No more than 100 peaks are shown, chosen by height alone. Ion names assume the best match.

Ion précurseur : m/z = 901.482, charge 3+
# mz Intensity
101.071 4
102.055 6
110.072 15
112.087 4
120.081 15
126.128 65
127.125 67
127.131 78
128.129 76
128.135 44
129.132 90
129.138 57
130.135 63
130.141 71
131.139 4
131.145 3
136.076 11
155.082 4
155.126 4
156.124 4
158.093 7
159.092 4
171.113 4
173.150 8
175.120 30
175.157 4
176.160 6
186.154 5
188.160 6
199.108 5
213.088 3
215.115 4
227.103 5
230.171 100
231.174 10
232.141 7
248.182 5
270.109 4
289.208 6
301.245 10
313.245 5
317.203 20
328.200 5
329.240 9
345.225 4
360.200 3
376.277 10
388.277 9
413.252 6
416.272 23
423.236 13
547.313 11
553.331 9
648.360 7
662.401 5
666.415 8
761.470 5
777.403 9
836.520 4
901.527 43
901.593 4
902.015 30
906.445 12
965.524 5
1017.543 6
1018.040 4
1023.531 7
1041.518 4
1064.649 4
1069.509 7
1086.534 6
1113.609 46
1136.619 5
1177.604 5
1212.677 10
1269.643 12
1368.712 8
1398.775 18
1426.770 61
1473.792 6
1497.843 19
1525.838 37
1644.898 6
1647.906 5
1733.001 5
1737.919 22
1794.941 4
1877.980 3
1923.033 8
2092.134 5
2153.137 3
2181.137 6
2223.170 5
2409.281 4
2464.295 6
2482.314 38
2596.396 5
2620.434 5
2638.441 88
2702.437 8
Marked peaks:
- y1 +R, 175.120
- y2 +G, 232.141
- y3 +I, 345.225
- y6 +GFI, 662.401
- y7 +V, 761.470
- y9 +GM(+15.99), 965.524
- y11 +PD, 1177.604
- b1 +(+229.16)-S, 317.203
- b2 +V, 416.272
- b3 +M, 547.313
- b4 +T, 648.360
- b5 +E, 777.403
- b6 +E, 906.445
- b7 +Y, 1069.509
- b8 +K(+229.16), 1426.770
- b9 +V, 1525.838
- b11 +PD, 1737.919
- b12 +G, 1794.941
- y1-NH3, 158.093
- y2-NH3, 215.115
- y3-NH3, 328.200
- y9-CH4SO, 901.527
- y11-CH4SO, 1113.609
- y12-CH4SO, 1212.677
- y14-CH4SO, 1733.001
- y17-CH4SO, 2092.134
- y18-CH4SO, 2223.170
- b13-CH4SO, 1877.980
- b16-CH4SO, 2181.137
- a1, 289.208
- a2, 388.277
- a7, 1041.518
- a8, 1398.775
- a9, 1497.843
- prec, 2702.437
- PDG internal, 270.109
- imm. E, 102.055
- imm. R-NH3, 112.087
- imm. F, 120.081
- imm. Y, 136.076
- intact tag, 230.171
- tag reporter, 126.128
- tag reporter, 127.125
- tag reporter, 127.131
- tag reporter, 128.129
- tag reporter, 128.135
- tag reporter, 129.132
- tag reporter, 129.138
- tag reporter, 130.135
- tag reporter, 130.141
- tag reporter, 131.139
- tag reporter, 131.145
- intact tag isotope, 231.174
Call: (+229.16)-SVMTEEYK(+229.16)VPDGM(+15.99)VGFIIGR
Estimated confidence: 0.99
Other contenders: -
Modifications: a TMT 6/10/11-plex tag on the N-terminus, a TMT 6/10/11-plex tag on K8 and oxidation on M13; Molecular formula: C115[13C]8H198N26[15N]2O35S2; Monoisotopic mass: 2701.4225 Da; Explained intensity: 75%; Protein match: Far upstream element-binding protein 1 (FUBP1, Q96AE4); Position in protein: 99-118; Observed mass: 2701.424 Da; Order not fixed by the main ion series: P10-D11, G15-I17

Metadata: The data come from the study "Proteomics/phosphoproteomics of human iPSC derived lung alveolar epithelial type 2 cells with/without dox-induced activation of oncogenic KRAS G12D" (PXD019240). The biological material was derived from Homo sapiens. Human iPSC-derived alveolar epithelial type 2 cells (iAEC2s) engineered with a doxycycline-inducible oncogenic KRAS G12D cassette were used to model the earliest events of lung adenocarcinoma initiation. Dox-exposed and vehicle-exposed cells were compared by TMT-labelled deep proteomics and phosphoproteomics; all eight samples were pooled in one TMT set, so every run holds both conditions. Sample conditions: strain: iPSC line with NKX2-1 GFP and SFTPC tdTomato reporters; material: iPSC-derived alveolar epithelial type 2 cells; genotype: doxycycline-inducible KRAS G12D in AAVS1; extract: whole proteome; tmt mix: doxycycline vs vehicle. Proteins were proteolysed with trypsin. MS instrument: Q Exactive HF-X. Fragment m/z values are singly charged equivalents where a charge could be assigned, and as recorded otherwise.